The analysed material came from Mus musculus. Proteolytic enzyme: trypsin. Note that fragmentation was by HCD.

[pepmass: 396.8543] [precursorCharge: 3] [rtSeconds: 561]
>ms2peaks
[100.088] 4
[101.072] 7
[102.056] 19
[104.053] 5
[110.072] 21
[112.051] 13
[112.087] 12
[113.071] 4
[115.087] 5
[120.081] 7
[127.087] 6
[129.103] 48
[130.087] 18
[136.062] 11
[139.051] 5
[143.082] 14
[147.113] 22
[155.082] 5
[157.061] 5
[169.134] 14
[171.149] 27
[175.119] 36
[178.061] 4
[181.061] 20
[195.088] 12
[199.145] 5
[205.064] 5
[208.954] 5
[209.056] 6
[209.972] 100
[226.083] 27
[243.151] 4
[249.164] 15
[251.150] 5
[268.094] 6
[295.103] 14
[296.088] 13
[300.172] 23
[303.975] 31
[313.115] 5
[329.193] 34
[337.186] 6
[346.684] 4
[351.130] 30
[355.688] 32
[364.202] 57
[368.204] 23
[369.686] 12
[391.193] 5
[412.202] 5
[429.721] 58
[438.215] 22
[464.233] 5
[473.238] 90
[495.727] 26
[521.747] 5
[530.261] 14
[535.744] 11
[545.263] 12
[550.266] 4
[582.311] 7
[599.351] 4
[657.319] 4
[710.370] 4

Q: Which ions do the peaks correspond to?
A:
- y1+ +R, 175.12
- y3+ +PG, 329.19
- y4++ +R, 243.15
- y5++ +N, 300.17
- y6++ +Q, 364.20
- y7++ +M, 429.72
- y8++ +S, 473.24
- y9++ +N, 530.26
- y5-NH3+, 582.31
- y6-NH3+, 710.37
- y6-NH3++, 355.69
- y8-H2O++, 464.23
- y9-NH3++, 521.75
- b2-H2O+, 226.08
- b3-H2O+, 313.12
- a1+, 102.06
- int NRP, 368.20
- imm. Q, 101.07
- imm. M, 104.05
- imm. R-NH3, 112.09

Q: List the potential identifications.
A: ENSMQNRPGR
Conf.: highly likely

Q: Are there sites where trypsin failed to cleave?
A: No missed sites.